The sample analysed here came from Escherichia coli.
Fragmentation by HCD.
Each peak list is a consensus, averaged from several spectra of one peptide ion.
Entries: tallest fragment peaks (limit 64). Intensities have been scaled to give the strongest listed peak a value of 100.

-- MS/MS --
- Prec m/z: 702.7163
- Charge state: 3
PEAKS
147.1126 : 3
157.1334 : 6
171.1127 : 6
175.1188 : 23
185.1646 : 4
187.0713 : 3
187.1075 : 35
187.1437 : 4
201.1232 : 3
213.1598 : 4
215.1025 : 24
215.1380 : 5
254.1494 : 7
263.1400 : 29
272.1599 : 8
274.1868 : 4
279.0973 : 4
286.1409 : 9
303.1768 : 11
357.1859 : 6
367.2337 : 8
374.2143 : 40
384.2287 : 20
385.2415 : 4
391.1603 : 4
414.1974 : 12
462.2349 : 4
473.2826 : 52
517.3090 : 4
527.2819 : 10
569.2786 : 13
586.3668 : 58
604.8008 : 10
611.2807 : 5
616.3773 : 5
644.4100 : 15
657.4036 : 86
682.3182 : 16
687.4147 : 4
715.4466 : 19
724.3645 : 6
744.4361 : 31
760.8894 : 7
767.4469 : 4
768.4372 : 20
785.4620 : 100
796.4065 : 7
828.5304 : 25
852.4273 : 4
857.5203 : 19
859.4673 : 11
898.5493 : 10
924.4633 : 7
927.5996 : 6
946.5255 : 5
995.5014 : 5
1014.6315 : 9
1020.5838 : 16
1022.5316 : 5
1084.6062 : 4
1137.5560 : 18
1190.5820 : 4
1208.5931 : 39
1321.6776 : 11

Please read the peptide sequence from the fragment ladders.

Precursor record: m/z 702.7163 | charge 3+ | neutral mass 2105.127 Da.

Take water plus a proton (19.018) as the start and read the y series from the C-terminus:
y1 175.1188: +156.1010 = R
y2 303.1768: +128.0580 = Q
y3 374.2143: +71.0375 = A
y4 473.2826: +99.0683 = V
y5 586.3668: +113.0842 = L/I
y6 657.4036: +71.0368 = A
y7 785.4620: +128.0584 = Q
y8 898.5493: +113.0873 = L/I
y10 1084.6062: +186.0569 = a gap consistent with A + D, or E + G
How far from the last y ion to MH+? 1021.53 = an unresolved gap

From a start of one proton (1.007), the b ions read from the N-terminal end:
b2 215.1025: +214.0952 = a gap consistent with D + V
b3 286.1409: +71.0384 = A
b4 414.1974: +128.0565 = Q
b5 527.2819: +113.0845 = L/I
b ion 859.4673: +332.1854 = an unresolved gap
b ion 1022.5316: +163.0643 = Y
b ion 1137.5560: +115.0244 = D
b ion 1208.5931: +71.0371 = A
b ion 1321.6776: +113.0845 = L/I

Together the steps give [gap 214.0952]AQL[gap 332.1854]YDALQALVAQR, with each open stretch written as its mass. I and L are not distinguished.

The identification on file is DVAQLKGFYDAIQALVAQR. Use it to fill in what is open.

214.0952 = DV (calculated 214.095)
332.1854 = KGF (calculated 332.185)
The peptide's calculated mass is 2105.127 Da.

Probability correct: 0.99
Peak identities: 175.1188 (y1); 303.1768 (y2); 374.2143 (y3); 473.2826 (y4); 586.3668 (y5); 657.4036 (y6); 785.4620 (y7); 898.5493 (y8); 1084.6062 (y10); 946.5255 (y17++); 215.1025 (b2); 286.1409 (b3); 414.1974 (b4); 527.2819 (b5); 859.4673 (b8); 1022.5316 (b9); 1137.5560 (b10); 569.2786 (b10++); 1208.5931 (b11); 604.8008 (b11++); 1321.6776 (b12); 760.8894 (b14++); 357.1859 (y3-NH3); 768.4372 (y7-NH3); 1190.5820 (b11-H2O); 187.1075 (a2); 171.1127 (int VA); 185.1646 (int LV-CO); 187.0713 (int DA); 213.1598 (int LV); 279.0973 (int YD); 384.2287 (int AIQA)